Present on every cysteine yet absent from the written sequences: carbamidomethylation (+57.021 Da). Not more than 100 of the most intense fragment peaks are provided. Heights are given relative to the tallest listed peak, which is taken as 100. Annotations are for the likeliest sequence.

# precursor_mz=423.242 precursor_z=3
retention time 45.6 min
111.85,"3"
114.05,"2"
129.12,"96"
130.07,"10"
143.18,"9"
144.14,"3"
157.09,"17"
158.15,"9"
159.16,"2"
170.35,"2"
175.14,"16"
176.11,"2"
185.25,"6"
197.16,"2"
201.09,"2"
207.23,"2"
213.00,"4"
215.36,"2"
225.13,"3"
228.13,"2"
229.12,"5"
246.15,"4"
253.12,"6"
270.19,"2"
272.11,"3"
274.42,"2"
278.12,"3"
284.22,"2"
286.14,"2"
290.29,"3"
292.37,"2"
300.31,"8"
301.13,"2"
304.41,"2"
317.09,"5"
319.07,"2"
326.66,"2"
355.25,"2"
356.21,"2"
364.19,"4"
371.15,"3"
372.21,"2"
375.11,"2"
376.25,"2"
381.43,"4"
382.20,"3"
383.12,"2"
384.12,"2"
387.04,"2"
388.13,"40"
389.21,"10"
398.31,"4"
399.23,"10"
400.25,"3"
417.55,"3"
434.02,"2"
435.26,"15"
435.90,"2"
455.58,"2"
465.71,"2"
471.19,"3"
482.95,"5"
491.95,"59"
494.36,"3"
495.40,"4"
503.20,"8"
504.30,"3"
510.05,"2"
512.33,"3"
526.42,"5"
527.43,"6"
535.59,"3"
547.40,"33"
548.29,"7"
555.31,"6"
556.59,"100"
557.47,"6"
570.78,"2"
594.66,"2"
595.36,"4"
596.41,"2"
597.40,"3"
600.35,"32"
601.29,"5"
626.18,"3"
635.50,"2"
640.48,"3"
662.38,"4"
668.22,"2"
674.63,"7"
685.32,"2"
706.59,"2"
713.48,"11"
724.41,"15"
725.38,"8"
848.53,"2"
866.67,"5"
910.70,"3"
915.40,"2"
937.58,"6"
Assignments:
129.12 a2
157.09 b2
175.14 y1
228.13 y2-H2O
246.15 y2
286.14 b3
388.13 y4
389.21 y4 iso1
399.23 b4
400.25 b4 iso1
435.26 y8 2+
491.95 y9 2+
547.40 b11 2+
555.31 b5
556.59 y10 2+
600.35 y6
601.29 y6 iso1
713.48 y7
Sequences that fit: {"GVELRIPDAAAR": "99%"}
Modifications: none; Elemental formula: C54H94N18O17; Calculated monoisotopic mass: 1266.7044 Da; Share of listed intensity explained: 61%; Backbone bonds with an ion: 8 of 11; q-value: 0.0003; From protein: Protein translocase subunit SecD (secD, A0A1S1P3C0); Neutral mass: 1266.704 Da

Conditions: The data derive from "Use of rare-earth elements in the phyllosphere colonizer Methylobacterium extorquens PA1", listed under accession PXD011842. Sampled organism(s): Methylorubrum extorquens PA1. The sample: strain: PA1; material: bacterial cells. The peptides result from digestion with trypsin. MS2 spectra: HCD, acquired on Orbitrap Fusion. Expect fragment mass errors of up to 0.5 m/z.